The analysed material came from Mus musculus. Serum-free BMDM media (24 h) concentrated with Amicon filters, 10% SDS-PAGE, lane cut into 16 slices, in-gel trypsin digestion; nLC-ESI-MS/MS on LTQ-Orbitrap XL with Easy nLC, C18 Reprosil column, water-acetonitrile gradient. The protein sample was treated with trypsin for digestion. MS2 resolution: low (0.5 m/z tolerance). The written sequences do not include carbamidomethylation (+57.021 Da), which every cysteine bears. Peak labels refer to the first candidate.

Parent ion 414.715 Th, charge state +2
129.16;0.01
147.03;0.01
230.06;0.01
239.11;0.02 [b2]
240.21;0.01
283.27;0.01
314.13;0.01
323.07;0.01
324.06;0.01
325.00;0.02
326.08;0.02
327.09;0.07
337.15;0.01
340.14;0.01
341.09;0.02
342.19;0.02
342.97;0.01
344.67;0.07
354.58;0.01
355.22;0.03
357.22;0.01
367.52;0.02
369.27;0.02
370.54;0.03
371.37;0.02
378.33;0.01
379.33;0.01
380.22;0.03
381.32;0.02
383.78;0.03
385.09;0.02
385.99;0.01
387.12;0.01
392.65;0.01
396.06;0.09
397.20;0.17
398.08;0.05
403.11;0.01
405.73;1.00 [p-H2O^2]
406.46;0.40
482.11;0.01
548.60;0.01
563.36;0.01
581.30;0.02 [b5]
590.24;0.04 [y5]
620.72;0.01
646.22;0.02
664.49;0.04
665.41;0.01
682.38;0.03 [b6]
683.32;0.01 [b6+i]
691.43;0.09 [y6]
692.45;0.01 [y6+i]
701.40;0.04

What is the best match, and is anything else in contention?
HTENVTK (prob. 95%)

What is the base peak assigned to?
The ion p-H2O^2 accounts for m/z 405.73: the whole peptide after loss of water.

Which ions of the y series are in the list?
y5 and y6.